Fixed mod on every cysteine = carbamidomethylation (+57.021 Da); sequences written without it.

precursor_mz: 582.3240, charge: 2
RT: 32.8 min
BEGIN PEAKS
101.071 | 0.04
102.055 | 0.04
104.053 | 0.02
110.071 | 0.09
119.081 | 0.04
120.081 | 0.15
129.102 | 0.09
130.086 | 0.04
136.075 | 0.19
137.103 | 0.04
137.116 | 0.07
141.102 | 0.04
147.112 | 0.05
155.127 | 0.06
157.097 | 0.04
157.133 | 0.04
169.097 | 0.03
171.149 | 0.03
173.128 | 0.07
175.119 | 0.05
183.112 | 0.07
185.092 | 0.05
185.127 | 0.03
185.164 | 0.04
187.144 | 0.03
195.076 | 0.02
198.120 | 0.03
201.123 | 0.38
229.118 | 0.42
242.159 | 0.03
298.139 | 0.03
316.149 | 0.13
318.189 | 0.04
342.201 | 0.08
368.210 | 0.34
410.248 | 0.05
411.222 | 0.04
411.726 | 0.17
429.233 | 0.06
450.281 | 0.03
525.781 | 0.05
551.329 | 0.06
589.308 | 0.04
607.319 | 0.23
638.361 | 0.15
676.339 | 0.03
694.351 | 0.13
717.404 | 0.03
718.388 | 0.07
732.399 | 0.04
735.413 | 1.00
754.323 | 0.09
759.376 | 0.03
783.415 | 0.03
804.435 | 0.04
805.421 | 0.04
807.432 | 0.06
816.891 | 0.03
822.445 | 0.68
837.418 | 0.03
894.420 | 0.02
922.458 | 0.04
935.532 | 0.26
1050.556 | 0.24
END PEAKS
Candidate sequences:
1. IDISPSTFRK (prob. 99%)
Mods: none
Formula: C52H86N14O16
Bonds covered: 8 of 9
Source protein: Thyroid hormone receptor-associated protein 3 (THRAP3, Q9Y2W1)
Location: 679-688
Taxon: Homo sapiens
Order not fixed by the main ion series: F8-R9
Assigned peaks: [(735.413, "y6"), (822.445, "y7"), (229.118, "b2"), (201.123, "a2"), (368.210, "y6(2+)"), (935.532, "y8"), (1050.556, "y9"), (411.726, "y7(2+)"), (120.081, "F immonium"), (638.361, "y5"), (316.149, "internal-DIS"), (129.102, "y1-H2O"), (342.201, "b3"), (718.388, "y6-NH3"), (551.329, "y4"), (429.233, "b4"), (147.112, "y1"), (185.092, "internal-SP"), (525.781, "y9(2+)"), (411.222, "b4-H2O"), (805.421, "y7-NH3"), (130.086, "y1-NH3"), (157.097, "internal-SP-CO"), (589.308, "internal-PSTFR"), (804.435, "y7-H2O"), (298.139, "internal-DIS-H2O"), (717.404, "y6-H2O"), (450.281, "y3")]

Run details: The origin of the sample is Homo sapiens. Sample conditions: strain: HEK293; material: cells; extract: total proteome; method: SILAC labelling; fraction: 05. Digest: trypsin. The fragments were produced by HCD.